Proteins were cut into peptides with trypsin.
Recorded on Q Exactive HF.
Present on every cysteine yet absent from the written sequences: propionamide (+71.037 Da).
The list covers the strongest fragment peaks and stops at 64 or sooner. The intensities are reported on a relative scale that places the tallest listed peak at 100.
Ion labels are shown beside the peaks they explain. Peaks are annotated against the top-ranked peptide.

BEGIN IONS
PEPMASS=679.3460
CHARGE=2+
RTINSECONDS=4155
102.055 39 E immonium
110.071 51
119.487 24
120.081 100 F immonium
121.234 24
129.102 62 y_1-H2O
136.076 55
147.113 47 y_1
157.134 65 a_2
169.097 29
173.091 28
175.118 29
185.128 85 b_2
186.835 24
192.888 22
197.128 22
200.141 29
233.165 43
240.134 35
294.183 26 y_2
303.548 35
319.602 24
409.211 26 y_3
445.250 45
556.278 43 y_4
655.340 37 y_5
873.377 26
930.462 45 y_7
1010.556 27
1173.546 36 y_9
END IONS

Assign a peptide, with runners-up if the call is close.
IAENFQVFDFK
Match confidence: near certain, 99%